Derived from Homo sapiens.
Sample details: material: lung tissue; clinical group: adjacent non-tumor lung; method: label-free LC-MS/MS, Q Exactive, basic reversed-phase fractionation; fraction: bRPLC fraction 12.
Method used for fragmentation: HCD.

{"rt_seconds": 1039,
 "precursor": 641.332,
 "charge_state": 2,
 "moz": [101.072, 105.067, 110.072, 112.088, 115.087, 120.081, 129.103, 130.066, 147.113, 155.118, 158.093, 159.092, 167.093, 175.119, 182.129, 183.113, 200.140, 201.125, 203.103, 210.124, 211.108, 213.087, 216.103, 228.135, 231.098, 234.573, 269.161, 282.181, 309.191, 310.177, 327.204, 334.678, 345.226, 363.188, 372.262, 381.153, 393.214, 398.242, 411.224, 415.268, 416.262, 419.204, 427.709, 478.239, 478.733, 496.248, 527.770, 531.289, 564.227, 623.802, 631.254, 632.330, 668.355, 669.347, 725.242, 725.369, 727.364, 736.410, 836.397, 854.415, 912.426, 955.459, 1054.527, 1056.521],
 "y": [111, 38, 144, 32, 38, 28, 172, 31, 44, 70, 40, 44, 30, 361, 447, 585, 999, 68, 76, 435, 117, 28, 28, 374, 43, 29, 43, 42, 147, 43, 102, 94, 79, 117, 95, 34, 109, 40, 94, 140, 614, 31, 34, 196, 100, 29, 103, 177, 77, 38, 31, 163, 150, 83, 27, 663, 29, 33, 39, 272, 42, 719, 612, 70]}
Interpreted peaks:
mz,ion
175.119,y1
345.226,y3
416.262,y4
531.289,y5
668.355,y6
334.678,y6^2+
725.369,y7
363.188,y7^2+
854.415,y8
427.709,y8^2+
955.459,y9
478.239,y9^2+
1054.527,y10
527.770,y10^2+
228.135,b2
327.204,b3
158.093,y1-NH3
836.397,y8-H2O
210.124,b2-H2O
211.108,b2-NH3
309.191,b3-H2O
310.177,b3-NH3
411.224,b4-NH3
101.072,a1
200.140,a2
632.330,parent-H2O^2+
183.113,internal-VT-H2O
201.125,internal-VT
203.103,internal-TE-CO
213.087,internal-TE-H2O
231.098,internal-TE
381.153,internal-GHDA
110.072,immonium H
112.088,immonium R-NH3
Proposed sequence: QVVTEGHDAGLR
Assignment confidence: high
Modifications: none
Theoretical neutral mass: 1280.6473 Da
Share of listed intensity explained: 79%
Backbone bonds with an ion: 9 of 11
From protein: Periaxin (PRX, Q9BXM0)
Position in protein: 1133-1144
Taxon: Homo sapiens
Measured neutral mass: 1280.649 Da
Order taken from the database: Q1-V2, G10-L11